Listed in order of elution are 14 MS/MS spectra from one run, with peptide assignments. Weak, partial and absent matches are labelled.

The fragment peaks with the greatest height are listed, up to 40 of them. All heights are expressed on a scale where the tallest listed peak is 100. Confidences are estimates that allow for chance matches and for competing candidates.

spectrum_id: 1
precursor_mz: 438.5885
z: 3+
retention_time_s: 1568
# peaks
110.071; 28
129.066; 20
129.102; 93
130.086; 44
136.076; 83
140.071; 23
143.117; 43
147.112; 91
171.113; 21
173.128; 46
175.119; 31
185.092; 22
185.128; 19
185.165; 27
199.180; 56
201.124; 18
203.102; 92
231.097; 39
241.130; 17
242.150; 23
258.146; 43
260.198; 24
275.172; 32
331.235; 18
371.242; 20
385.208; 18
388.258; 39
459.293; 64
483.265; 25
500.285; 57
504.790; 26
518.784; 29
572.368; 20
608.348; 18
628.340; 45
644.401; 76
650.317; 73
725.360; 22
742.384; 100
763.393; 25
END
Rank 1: TRLEQNLALQK
Estimated confidence: firm
Modifications: none; Explained intensity: 44%
Matched peaks: 742.384 -> b6; 129.102 -> y1-H2O; 147.112 -> y1; 459.293 -> y4; 500.285 -> b4; 628.340 -> b5; 130.086 -> y1-NH3; 258.146 -> y2-NH3; 388.258 -> y3; 275.172 -> y2; 483.265 -> b4-NH3; 725.360 -> b6-NH3; 371.242 -> b3; 572.368 -> y5; 241.130 -> b2-NH3

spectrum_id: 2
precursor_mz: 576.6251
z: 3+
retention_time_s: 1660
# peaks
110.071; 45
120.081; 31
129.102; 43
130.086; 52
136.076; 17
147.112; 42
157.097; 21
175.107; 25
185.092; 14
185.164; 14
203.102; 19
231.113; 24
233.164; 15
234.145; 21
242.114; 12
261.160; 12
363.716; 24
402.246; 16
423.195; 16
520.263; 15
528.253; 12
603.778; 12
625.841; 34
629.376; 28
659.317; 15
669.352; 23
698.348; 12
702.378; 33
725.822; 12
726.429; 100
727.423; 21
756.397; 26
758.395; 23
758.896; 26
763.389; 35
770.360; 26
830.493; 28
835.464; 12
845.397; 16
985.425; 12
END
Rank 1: TTGMSPEGHPTSLVVSK
Estimated confidence: good
Modifications: none; Explained intensity: 42%; From protein: Protein FAM234B (Fam234b, Q8BYI8)
Matched peaks: 130.086 -> y1-NH3; 110.071 -> H immonium; 129.102 -> y1-H2O; 147.112 -> y1; 763.389 -> y15++; 625.841 -> y12++; 830.493 -> y8; 175.107 -> a2; 669.352 -> y13++; 234.145 -> y2; 203.102 -> b2; 423.195 -> internal-HPTS; 185.092 -> b2-H2O; 242.114 -> b3-H2O

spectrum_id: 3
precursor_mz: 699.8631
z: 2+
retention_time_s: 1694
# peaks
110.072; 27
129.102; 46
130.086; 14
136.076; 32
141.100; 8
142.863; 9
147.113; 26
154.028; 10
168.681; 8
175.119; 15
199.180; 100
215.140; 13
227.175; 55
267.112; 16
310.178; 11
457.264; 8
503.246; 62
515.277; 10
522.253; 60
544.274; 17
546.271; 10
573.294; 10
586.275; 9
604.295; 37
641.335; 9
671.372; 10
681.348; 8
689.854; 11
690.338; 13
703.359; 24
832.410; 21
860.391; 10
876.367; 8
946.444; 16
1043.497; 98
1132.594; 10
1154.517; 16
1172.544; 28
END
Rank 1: IIEPNEVTPSGDK
Estimated confidence: good
Modifications: none; Explained intensity: 68%; From protein: Xaa-Pro aminopeptidase 1 (Xpnpep1, Q3UE92)
Matched peaks: 199.180 -> a2; 1043.497 -> y10; 503.246 -> y5; 522.253 -> y10++; 227.175 -> b2; 129.102 -> y1-H2O; 604.295 -> y6; 1172.544 -> y11; 147.113 -> y1; 703.359 -> y7; 832.410 -> y8; 1154.517 -> y11-H2O; 946.444 -> y9; 130.086 -> y1-NH3; 586.275 -> y6-H2O

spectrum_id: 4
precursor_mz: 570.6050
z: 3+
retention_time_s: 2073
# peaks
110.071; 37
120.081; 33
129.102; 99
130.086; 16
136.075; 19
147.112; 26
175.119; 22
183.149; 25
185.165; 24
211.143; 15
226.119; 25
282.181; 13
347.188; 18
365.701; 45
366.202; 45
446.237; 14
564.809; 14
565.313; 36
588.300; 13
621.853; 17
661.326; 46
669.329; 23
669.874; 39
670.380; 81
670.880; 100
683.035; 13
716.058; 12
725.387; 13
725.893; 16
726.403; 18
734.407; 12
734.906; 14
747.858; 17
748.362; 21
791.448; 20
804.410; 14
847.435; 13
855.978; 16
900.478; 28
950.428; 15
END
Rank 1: AGGGRDMFASVGADGSVR
Estimated confidence: tentative
Matched peaks: 661.326 -> y7; 120.081 -> F immonium; 175.119 -> y1; 950.428 -> b10; 847.435 -> y9

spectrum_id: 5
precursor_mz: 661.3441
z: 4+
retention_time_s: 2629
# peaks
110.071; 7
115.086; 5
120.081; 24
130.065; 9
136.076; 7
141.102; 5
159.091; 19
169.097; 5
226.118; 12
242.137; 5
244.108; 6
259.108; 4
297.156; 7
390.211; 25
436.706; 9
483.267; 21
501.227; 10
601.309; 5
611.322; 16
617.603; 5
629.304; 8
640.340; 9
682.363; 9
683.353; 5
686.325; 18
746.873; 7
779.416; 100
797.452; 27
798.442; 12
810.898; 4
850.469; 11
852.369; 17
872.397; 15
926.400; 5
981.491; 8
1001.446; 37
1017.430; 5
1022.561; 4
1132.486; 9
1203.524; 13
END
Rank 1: LGHSPPHVQFTYQQPQPLSVEPR
Estimated confidence: tentative
Matched peaks: 797.452 -> y7; 120.081 -> F immonium; 110.071 -> H immonium; 136.076 -> Y immonium; 746.873 -> b13++; 601.309 -> b11++; 810.898 -> b14++; 1022.561 -> y9
Probably mixed in: HAAYSVGWEMAPAGAPGPGR, charge 3, m/z 661.32; its peaks: 483.267 -> y5; 611.322 -> y7; 629.304 -> b6; 682.363 -> y8; 686.325 -> b7; 779.416 -> y9; 981.491 -> y11; 1001.446 -> b9; 1132.486 -> b10; 1203.524 -> b11

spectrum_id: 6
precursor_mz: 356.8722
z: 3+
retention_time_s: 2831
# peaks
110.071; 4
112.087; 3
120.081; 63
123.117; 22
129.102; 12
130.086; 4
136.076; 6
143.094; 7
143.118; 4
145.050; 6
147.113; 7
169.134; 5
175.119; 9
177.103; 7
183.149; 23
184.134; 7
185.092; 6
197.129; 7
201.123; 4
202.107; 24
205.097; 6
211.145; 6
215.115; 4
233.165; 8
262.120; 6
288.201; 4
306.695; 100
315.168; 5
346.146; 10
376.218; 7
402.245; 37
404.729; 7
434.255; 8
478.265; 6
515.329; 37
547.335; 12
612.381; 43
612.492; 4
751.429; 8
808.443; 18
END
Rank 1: IFGGFLMRK
Estimated confidence: firm
Modifications: none; Explained intensity: 30%
Matched peaks: 120.081 -> F immonium; 808.443 -> y7; 547.335 -> y4; 129.102 -> y1-H2O; 233.165 -> a2; 434.255 -> y3; 751.429 -> y6; 147.113 -> y1; 376.218 -> y6++; 404.729 -> y7++; 478.265 -> y8++; 262.120 -> internal-FGG; 130.086 -> y1-NH3; 112.087 -> R-NH3 immonium

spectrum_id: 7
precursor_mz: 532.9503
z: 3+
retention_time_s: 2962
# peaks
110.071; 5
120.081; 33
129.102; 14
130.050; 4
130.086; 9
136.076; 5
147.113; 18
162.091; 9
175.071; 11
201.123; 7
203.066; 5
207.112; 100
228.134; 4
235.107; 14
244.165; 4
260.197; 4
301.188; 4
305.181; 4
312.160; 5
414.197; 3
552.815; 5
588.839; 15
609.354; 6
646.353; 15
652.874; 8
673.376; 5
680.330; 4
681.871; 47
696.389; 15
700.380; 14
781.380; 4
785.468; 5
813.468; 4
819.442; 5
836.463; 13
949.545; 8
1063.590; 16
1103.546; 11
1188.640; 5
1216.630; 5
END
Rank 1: SFADINLYREQIK
Estimated confidence: firm
Modifications: none; Explained intensity: 69%
Matched peaks: 207.112 -> a2; 681.871 -> y11++; 120.081 -> F immonium; 147.113 -> y1; 1063.590 -> y8; 588.839 -> y9++; 646.353 -> y10++; 235.107 -> b2; 129.102 -> y1-H2O; 836.463 -> y6; 130.086 -> y1-NH3; 949.545 -> y7; 819.442 -> y6-NH3; 136.076 -> Y immonium; 260.197 -> y2; 228.134 -> internal-IN; 414.197 -> internal-ADIN

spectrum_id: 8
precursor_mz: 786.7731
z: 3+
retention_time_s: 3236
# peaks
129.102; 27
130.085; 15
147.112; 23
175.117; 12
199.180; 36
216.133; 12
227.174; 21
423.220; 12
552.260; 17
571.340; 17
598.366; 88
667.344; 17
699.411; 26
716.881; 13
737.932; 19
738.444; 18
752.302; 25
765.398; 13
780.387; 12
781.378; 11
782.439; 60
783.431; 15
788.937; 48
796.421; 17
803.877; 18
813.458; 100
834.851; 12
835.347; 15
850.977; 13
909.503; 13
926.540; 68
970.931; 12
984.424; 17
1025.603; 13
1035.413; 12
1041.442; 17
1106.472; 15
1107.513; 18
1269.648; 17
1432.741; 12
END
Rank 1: LLSKEPNPPIDEVINTPGVVAR
Estimated confidence: good
Modifications: none; Explained intensity: 67%; From protein: Importin subunit alpha-5 (Kpna1, Q60960)
Matched peaks: 813.458 -> y8; 598.366 -> y6; 926.540 -> y9; 782.439 -> b7; 788.937 -> y15++; 199.180 -> a2; 699.411 -> y7; 227.174 -> b2; 552.260 -> internal-PPIDE; 667.344 -> b12++; 1269.648 -> y12; 571.340 -> b5; 796.421 -> y8-NH3; 909.503 -> y9-NH3; 716.881 -> b13++; 1025.603 -> y10; 765.398 -> b7-NH3; 216.133 -> internal-SK; 175.117 -> y1; 1432.741 -> b13; 423.220 -> internal-PPID

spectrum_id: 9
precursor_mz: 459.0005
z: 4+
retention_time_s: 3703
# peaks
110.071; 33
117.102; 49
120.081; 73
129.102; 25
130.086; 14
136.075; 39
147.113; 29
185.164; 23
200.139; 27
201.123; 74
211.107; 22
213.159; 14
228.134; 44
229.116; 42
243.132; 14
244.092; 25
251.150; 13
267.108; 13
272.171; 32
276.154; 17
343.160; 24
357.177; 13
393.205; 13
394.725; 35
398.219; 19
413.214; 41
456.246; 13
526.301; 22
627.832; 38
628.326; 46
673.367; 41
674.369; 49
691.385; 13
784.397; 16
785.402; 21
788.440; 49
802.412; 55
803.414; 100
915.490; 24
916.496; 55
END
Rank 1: VLGFC[Carbamidomethyl]QLNLPSGKFPR
Estimated confidence: good
Modifications: carbamidomethylation on C5; Explained intensity: 18%
Matched peaks: 120.081 -> F immonium; 788.440 -> y7; 394.725 -> y7++; 272.171 -> y2; 185.164 -> a2; 213.159 -> b2; 691.385 -> y6
Probably mixed in: VQDLLEFLHEK, charge 3, m/z 457.58; its peaks: 147.113 -> y1; 228.134 -> b2; 276.154 -> y2; 343.160 -> b3; 413.214 -> y3; 456.246 -> b4; 526.301 -> y4; 673.367 -> y5; 802.412 -> y6; 915.490 -> y7

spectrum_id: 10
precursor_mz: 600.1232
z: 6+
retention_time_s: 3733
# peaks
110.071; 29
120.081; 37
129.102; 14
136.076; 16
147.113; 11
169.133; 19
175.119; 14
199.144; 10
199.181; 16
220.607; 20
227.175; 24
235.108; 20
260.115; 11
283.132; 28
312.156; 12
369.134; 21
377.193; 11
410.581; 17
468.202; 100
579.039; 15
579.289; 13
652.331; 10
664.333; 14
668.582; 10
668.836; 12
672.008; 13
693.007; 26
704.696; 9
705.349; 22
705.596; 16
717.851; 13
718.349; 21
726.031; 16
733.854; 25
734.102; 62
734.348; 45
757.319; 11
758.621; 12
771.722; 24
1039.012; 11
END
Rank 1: HAC[Carbamidomethyl]VPVDFEEVHVSSNADEEDIRNAIM[Oxidation]AIRR
Estimated confidence: good
Modifications: carbamidomethylation on C3 and oxidation on M27; Explained intensity: 42%
Matched peaks: 468.202 -> b4; 120.081 -> F immonium; 110.071 -> H immonium; 283.132 -> b5++; 693.007 -> y18+++; 771.722 -> y20+++; 369.134 -> b3; 410.581 -> y10+++; 726.031 -> y19+++; 664.333 -> b6; 175.119 -> y1; 312.156 -> internal-PVD; 1039.012 -> y18++

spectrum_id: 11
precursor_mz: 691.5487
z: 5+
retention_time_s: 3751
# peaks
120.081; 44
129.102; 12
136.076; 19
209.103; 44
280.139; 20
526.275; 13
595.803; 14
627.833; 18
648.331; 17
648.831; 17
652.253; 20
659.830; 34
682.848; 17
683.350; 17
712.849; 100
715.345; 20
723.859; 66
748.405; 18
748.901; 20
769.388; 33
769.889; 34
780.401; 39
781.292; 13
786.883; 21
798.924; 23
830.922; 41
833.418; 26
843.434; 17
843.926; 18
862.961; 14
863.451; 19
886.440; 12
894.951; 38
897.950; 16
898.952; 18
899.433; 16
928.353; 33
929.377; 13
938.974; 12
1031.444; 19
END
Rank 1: AHAFVVQQREEELQQTLQQEQNM[Oxidation]LDRLR
Estimated confidence: good
Modifications: oxidation on M23; Explained intensity: 72%; From protein: Plectin (Plec, Q9QXS1)
Matched peaks: 712.849 -> b12++; 723.859 -> y11++; 209.103 -> b2; 120.081 -> F immonium; 830.922 -> y13++; 780.401 -> y12++; 894.951 -> y14++; 659.830 -> y10++; 769.889 -> b13++ isotope; 769.388 -> b13++; 833.418 -> b14++; 798.924 -> y13-CH4SO++; 715.345 -> y11-NH3++; 748.901 -> y12-CH4SO++ isotope; 280.139 -> b3; 863.451 -> b8-H2O; 748.405 -> y12-CH4SO++; 627.833 -> y10-CH4SO++; 648.831 -> b11++ isotope; 648.331 -> b11++; 595.803 -> y9++; 526.275 -> b5; 938.974 -> b16-H2O++; 886.440 -> y14-NH3++

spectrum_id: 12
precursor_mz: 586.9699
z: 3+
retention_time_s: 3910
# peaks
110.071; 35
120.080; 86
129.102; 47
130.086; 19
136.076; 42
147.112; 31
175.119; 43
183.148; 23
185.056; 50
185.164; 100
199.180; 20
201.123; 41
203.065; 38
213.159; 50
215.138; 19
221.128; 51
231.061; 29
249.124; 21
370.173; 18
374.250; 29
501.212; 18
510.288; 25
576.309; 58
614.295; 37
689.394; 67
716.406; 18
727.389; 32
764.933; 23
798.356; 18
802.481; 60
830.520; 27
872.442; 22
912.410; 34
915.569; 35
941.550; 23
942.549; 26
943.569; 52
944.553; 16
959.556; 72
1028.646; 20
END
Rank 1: DDPSGQMLLLLSDARK
Estimated confidence: firm
Modifications: none; Explained intensity: 39%; From protein: Plectin (Plec, Q9QXS1)
Matched peaks: 689.394 -> y6; 802.481 -> y7; 576.309 -> y5; 129.102 -> y1-H2O; 203.065 -> a2; 614.295 -> internal-PSGQML; 915.569 -> y8; 147.112 -> y1; 231.061 -> b2; 374.250 -> y3; 510.288 -> y14+++; 764.933 -> y14++; 1028.646 -> y9; 130.086 -> y1-NH3; 716.406 -> y13++; 370.173 -> internal-PSGQ; 501.212 -> internal-PSGQM

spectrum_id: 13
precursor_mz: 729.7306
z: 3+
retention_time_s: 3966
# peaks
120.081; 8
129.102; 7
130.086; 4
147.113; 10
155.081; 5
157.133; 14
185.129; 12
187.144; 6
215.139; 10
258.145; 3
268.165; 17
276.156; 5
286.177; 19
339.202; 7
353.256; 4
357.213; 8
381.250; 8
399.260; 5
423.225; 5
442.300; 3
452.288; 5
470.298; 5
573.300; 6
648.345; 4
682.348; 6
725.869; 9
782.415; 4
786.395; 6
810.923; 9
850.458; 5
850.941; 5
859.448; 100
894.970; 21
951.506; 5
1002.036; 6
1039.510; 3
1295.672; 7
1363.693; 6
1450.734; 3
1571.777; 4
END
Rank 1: ALTLAPGLSPARPLFGSDFEK
Estimated confidence: firm
Modifications: none; Explained intensity: 88%; From protein: Interferon regulatory factor 2-binding protein 1 (Irf2bp1, Q8R3Y8)
Matched peaks: 859.448 -> y16++; 894.970 -> y17++; 286.177 -> b3; 268.165 -> b3-H2O; 157.133 -> a2; 185.129 -> b2; 147.113 -> y1; 215.139 -> internal-LT; 810.923 -> y15++; 725.869 -> y13++; 381.250 -> b4-H2O; 120.081 -> F immonium; 129.102 -> y1-H2O; 339.202 -> internal-LAPG; 1363.693 -> y12; 1002.036 -> y19++; 682.348 -> y12++; 187.144 -> internal-LT-CO; 452.288 -> b5-H2O; 470.298 -> b5; 951.506 -> y18++; 850.941 -> y16-NH3++; 423.225 -> y3; 276.156 -> y2; 399.260 -> b4; 155.081 -> internal-PG; 782.415 -> y14++; 130.086 -> y1-NH3; 258.145 -> y2-H2O; 442.300 -> a5; 1039.510 -> y9; 1450.734 -> y13

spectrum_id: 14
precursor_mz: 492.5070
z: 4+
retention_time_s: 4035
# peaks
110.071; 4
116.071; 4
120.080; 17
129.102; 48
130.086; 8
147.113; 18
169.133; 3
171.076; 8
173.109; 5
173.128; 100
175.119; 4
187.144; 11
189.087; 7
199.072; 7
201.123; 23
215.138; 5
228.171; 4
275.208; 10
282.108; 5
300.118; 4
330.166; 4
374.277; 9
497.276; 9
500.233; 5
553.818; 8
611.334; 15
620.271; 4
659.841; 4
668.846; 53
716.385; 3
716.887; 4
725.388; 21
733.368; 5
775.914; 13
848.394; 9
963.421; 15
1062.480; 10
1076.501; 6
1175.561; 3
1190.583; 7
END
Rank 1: SIESTLDDLFRNSDVKK
Estimated confidence: firm
Modifications: none; Explained intensity: 81%
Matched peaks: 173.128 -> a2; 668.846 -> y11++; 129.102 -> y1-H2O; 201.123 -> b2; 725.388 -> y12++; 147.113 -> y1; 120.080 -> F immonium; 611.334 -> y10++; 775.914 -> y13++; 187.144 -> internal-TL-CO; 275.208 -> y2; 374.277 -> y3; 497.276 -> y8++; 171.076 -> internal-ST-H2O; 130.086 -> y1-NH3; 553.818 -> y9++; 189.087 -> internal-ST; 500.233 -> b5-H2O; 215.138 -> internal-TL; 659.841 -> y11-H2O++; 228.171 -> internal-VK; 716.887 -> y12-H2O++ isotope; 330.166 -> b3; 716.385 -> y12-H2O++

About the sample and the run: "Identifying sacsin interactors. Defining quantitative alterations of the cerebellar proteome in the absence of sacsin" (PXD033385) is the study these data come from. The study covers Homo sapiens and Mus musculus. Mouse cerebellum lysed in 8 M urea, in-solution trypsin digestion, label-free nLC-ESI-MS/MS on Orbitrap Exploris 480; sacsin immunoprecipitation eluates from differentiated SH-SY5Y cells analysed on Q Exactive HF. Conditions of this sample: strain: C57BL/6; material: cerebellum; genotype: Sacs knockout; extract: whole tissue lysate (8 M urea); method: Orbitrap Exploris 480. The protease here was trypsin. The spectra were recorded with HCD fragmentation.